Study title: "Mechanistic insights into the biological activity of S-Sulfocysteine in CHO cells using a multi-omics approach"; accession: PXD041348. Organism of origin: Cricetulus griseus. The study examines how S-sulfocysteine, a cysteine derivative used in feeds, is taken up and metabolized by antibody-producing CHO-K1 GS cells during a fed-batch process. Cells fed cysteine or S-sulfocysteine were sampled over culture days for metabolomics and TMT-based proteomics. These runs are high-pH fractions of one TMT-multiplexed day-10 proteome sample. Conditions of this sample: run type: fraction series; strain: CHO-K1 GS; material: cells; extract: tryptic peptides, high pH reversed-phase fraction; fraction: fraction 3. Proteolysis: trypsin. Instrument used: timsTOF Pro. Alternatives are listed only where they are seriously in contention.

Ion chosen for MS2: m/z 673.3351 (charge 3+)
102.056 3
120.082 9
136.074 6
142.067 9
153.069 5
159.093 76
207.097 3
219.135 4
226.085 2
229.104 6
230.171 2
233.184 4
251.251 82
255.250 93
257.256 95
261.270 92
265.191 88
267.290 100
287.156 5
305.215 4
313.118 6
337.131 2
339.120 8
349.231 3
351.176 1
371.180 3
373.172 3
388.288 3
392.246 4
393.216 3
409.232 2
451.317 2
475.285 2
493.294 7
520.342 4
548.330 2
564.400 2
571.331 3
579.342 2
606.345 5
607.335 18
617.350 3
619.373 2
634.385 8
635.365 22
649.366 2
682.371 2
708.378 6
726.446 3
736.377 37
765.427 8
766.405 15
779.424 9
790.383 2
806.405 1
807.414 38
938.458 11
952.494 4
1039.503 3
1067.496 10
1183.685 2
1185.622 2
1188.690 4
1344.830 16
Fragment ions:
m/z 451.317: y1 +K[TMTpro]
m/z 520.342: y2 +S[Dehydrated]
m/z 634.385: y3 +N
m/z 765.427: y4 +M
m/z 392.246: b1 +[TMTpro]-S
m/z 493.294: b2 +T
m/z 607.335: b3 +N
m/z 736.377: b4 +E
m/z 807.414: b5 +A
m/z 938.458: b6 +M
m/z 1067.496: b7 +E
m/z 617.350: y3-NH3
m/z 475.285: b2-H2O
m/z 790.383: b5-NH3
m/z 579.342: a3
m/z 779.424: a5
m/z 1039.503: a7
m/z 102.056: immonium E
m/z 159.093: immonium W
m/z 305.215: intact tag
First choice: [TMTpro]-STNEAMEWMNS[Dehydrated]K[TMTpro], probability 0.85
Elemental formula: C74[13C]14H138N18[15N]4O27S2; Share of listed intensity explained: 25%